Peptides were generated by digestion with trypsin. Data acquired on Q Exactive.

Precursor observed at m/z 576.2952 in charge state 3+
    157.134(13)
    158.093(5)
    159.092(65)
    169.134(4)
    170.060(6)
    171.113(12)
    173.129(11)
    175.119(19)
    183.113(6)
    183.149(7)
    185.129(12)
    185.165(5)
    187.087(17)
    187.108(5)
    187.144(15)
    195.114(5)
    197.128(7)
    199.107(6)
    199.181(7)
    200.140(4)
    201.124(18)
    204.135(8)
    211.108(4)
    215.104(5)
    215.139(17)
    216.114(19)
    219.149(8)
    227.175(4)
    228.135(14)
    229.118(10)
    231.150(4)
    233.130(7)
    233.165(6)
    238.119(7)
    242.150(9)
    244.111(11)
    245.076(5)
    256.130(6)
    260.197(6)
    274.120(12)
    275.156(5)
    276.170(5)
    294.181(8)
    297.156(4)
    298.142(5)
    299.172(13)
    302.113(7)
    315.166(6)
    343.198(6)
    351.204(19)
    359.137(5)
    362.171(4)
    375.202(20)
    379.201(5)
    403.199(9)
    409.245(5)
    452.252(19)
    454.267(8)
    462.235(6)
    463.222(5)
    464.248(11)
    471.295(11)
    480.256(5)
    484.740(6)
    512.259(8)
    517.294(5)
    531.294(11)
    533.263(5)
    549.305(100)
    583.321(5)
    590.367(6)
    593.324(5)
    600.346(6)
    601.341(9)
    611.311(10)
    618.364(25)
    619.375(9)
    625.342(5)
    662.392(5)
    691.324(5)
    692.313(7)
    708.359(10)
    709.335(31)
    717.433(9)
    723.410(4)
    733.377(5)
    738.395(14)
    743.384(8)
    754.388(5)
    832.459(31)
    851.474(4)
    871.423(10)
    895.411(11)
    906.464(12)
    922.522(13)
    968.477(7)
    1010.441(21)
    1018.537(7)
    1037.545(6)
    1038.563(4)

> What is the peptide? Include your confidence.
1. KTIQFVDWC(cam)PTGFK - secure

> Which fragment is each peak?
W immonium (159.092), internal PTG-H2O (238.119), internal PTG (256.130), y5²⁺ (275.156), y2-H2O (276.170), y2 (294.181), internal TIQ (343.198), y3 (351.204), internal C(cam)PT (359.137), internal FVD (362.171), internal QFV (375.202), internal PTGF (403.199), y4 (452.252), b4-NH3 (454.267), b4 (471.295), y5-H2O (531.294), y5 (549.305), a5 (590.367), b5-H2O (600.346), b5-NH3 (601.341), b5 (618.364), y6-H2O (691.324), y6-NH3 (692.313), y6 (709.335), b6 (717.433), b7 (832.459), y7 (895.411), y8 (1010.441), b8 (1018.537)